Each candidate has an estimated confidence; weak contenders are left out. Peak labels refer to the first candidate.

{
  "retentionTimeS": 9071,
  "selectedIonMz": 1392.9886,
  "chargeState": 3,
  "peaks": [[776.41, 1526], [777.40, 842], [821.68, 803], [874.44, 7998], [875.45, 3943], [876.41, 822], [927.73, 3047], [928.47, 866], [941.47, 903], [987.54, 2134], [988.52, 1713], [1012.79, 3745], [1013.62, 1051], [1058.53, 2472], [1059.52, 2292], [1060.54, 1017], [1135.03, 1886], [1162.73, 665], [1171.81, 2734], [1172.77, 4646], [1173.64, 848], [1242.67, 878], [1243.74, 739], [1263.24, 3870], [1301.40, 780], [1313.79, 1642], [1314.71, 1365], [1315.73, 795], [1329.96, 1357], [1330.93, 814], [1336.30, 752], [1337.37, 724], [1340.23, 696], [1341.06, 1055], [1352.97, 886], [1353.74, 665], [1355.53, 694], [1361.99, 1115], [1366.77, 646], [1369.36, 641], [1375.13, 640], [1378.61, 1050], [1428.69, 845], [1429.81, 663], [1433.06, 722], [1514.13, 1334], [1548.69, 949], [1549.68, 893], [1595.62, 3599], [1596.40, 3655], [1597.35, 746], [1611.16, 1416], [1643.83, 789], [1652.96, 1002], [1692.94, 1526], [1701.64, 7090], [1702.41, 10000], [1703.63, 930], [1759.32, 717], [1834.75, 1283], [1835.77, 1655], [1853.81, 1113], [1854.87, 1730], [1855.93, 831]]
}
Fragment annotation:
y7 777.40
y8 874.44
y9 987.54
y10 1058.53
y11 1171.81
y12 1242.67
y13 1313.79
y14 1428.69
y18 1854.87
y20++ 1012.79
y23++ 1172.77
y29++ 1514.13
y31++ 1652.96
y32++ 1701.64
b7 776.41
b25++ 1375.13
y30++ or b30++ 1595.62
y8 M+1 875.45
y12 M+1 1243.74
y13 M+1 1314.71
y14 M+1 1429.81
y18 M+1 1855.93
Peptide candidates: {"FEDGVLDPDYPRNISDGFDGIPDN(deam)VDAALALPAHSYSGR": 0.55, "FEDGVLDPDYPRN(deam)ISDGFDGIPDNVDAALALPAHSYSGR": 0.20}
These differ only in where the modification sits.
Neutral mass: 4175.944 Da

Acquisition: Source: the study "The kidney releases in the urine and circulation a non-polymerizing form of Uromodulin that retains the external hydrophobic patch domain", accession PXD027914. Biological source: Homo sapiens. Sample details: method: Orbitrap Fusion Lumos, trypsin digest, CID. Enzymatic digestion was performed using trypsin. Ion dissociation was performed by CID. Fragment tolerance: 0.5 m/z.